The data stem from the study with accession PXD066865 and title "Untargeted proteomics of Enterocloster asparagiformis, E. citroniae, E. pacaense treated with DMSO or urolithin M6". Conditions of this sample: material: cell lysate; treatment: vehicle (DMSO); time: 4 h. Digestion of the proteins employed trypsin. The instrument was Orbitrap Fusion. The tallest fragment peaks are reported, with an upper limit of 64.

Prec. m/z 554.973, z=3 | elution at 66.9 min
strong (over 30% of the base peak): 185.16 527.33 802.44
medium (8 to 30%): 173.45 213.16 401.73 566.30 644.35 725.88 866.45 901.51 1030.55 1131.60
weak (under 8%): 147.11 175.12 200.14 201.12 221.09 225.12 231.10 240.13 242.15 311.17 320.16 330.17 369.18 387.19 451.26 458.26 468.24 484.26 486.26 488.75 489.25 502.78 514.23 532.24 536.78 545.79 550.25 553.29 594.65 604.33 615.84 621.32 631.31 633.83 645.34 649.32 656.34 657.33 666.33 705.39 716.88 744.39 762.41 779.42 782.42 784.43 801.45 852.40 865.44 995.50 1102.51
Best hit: VLYGVTEVPTSNAGKK
Match confidence: 0.99
Molecular formula: C74H123N19O24; Intensity explained: 61%; Bonds covered: 10 of 15; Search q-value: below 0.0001; Neutral mass: 1661.897 Da
Assignments: y1 147.11, y7 705.39, y8 802.44, y8^2 401.73, y9 901.51, y9^2 451.26, y10 1030.55, y11 1131.60, y11^2 566.30, y12^2 615.84, y13^2 644.35, y14^2 725.88, y14^3 484.26, y15^2 782.42, b2 213.16, b7 762.41, y8-18 784.43, y14-18^2 716.88, b7-18 744.39, a2 185.16, int VT 201.12, int YG 221.09, int TE 231.10, int YGV 320.16, int VTE 330.17, int GVTE 387.19